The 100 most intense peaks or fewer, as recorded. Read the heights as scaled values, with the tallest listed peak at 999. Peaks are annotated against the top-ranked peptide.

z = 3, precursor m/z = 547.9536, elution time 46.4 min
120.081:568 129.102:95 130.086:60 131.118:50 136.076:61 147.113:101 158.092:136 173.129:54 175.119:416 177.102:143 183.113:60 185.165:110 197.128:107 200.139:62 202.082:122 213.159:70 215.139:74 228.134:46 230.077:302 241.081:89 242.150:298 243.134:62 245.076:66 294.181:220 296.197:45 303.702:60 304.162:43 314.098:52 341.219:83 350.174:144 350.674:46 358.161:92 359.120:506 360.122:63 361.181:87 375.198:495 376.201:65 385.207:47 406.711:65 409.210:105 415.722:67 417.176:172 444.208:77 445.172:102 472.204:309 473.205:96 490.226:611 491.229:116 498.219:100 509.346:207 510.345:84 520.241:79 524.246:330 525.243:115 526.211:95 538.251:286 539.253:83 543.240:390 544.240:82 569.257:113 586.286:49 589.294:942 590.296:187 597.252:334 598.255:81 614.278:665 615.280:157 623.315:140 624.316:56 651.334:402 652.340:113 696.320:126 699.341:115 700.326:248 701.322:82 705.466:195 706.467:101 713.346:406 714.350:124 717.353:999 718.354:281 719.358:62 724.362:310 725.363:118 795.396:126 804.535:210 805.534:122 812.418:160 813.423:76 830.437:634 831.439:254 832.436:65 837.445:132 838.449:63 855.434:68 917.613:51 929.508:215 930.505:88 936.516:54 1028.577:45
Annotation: 158.092 -> y1-NH3 | 175.119 -> y1 | 185.165 -> internal VL-CO | 200.139 -> internal QV-CO | 202.082 -> a2 | 213.159 -> internal VL | 215.139 -> internal EI-CO | 228.134 -> internal QV | 230.077 -> b2 | 242.150 -> internal LQ | 243.134 -> internal EI | 245.076 -> internal DE | 304.162 -> y2 | 341.219 -> internal VLQ | 350.174 -> y6-H2O 2+ | 350.674 -> y6-H2O 2+ iso1 | 358.161 -> internal DEI | 359.120 -> b3 | 360.122 -> b3 iso1 | 375.198 -> y3 | 376.201 -> y3 iso1 | 385.207 -> internal EIAA | 415.722 -> y7 2+ | 444.208 -> a4 | 472.204 -> b4 | 473.205 -> b4 iso1 | 490.226 -> y4 | 491.229 -> y4 iso1 | 543.240 -> b5 | 544.240 -> b5 iso1 | 586.286 -> a6 | 589.294 -> y5 | 590.296 -> y5 iso1 | 614.278 -> b6 | 615.280 -> b6 iso1 | 699.341 -> y6-H2O | 700.326 -> y6-NH3 | 713.346 -> b7 | 714.350 -> b7 iso1 | 717.353 -> y6 | 718.354 -> y6 iso1 | 719.358 -> y6 iso2 | 812.418 -> b8 | 813.423 -> b8 iso1 | 830.437 -> y7 | 831.439 -> y7 iso1 | 832.436 -> y7 iso2 | 929.508 -> y8 | 930.505 -> y8 iso1 | 1028.577 -> y9
Potential peptides:
* (+57.02)-GDEIAAVVLQVDAER, 45%
* GD(+57.02)EIAAVVLQVDAER, 25%
* something else, 30%
Precursor neutral mass: 1640.839 Da

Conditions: The sample: method: data-dependent acquisition. The peptides come from proteins digested with trypsin. Note that fragmentation was by HCD.